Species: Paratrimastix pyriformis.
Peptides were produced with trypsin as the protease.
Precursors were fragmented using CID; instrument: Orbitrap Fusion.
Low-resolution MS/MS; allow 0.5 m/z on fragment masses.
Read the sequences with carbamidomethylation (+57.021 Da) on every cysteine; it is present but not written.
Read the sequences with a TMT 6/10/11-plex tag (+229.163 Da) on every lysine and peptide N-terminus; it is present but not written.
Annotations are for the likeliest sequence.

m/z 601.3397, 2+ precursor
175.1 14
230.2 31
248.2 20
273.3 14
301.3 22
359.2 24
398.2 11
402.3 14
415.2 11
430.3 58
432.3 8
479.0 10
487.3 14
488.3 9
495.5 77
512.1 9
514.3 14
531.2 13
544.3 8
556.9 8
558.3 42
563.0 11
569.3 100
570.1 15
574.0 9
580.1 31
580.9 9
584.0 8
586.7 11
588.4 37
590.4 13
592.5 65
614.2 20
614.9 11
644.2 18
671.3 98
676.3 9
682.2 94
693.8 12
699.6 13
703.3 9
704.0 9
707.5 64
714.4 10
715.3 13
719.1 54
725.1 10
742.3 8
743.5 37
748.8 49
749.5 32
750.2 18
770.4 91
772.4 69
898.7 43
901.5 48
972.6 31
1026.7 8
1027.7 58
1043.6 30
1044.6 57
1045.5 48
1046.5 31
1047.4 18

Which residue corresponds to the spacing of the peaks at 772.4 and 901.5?
Subtraction gives 129.1, which matches the residue mass of glutamate (E) (129.0).

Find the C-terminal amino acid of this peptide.
R, that is, arginine.

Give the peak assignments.
y1 +R at 175.1; y3 +QE at 432.3; y4 +V at 531.2; y6 +AI at 715.3; y7 +G at 772.4; y8 +E at 901.5; b1 +A at 301.3; b2 +E at 430.3; b3 +G at 487.3; b4 +A at 558.3; b5 +I at 671.3; b6 +V at 770.4; b7 +Q at 898.7; b8 +E at 1027.7; y3-NH3 at 415.2; a1 at 273.3; a2 at 402.3; precursor-H2O^2 at 592.5

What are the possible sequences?
1) AEGAIVQER | firm, 99%

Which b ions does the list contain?
b1, b2, b3, b4, b5, b6, b7 and b8.

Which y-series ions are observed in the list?
y1, y3, y4, y6, y7 and y8.